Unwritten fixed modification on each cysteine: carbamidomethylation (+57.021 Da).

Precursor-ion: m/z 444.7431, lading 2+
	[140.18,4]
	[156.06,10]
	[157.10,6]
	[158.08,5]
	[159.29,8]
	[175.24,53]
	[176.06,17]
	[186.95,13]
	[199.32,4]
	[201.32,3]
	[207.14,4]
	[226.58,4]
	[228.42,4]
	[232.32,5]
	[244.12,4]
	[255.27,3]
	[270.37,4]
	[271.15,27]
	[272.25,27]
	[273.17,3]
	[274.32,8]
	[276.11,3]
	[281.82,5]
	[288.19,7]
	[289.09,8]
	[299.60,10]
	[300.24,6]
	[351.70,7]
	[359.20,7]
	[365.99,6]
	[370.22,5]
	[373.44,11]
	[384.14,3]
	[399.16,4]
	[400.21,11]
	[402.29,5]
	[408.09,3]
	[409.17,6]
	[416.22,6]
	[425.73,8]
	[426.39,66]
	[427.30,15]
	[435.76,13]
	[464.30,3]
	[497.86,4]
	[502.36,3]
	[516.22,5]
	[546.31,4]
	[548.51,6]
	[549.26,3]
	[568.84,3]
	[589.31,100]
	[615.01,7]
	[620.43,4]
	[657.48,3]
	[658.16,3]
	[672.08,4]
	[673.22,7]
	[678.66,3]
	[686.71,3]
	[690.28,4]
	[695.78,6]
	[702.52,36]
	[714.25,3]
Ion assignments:
ion	m/z
y1 +R	175.24
y2 +V	274.32
y3 +V	373.44
y4 +E	502.36
y5 +S	589.31
y6 +I	702.52
b2 +DA	186.95
b3 +I	300.24
b5 +SE	516.22
a3	272.25
precursor-H2O^2+	435.76
Leading candidate: DAISEVVR
Assignment confidence: very strong
Formula: C37H65N11O14 | Theoretical neutral mass: 887.4712 Da | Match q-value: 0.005 | Measured neutral mass: 887.472 Da

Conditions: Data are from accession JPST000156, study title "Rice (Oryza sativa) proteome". The biological material was derived from Oryza sativa. Recorded for this sample: material: undifferentiated cultured cells; extract: tryptic digest; fraction: SCX fraction 1. Proteins were digested with trypsin. Instrument | LTQ Orbitrap. Fragments were measured at unit resolution, so match them within 0.5 m/z.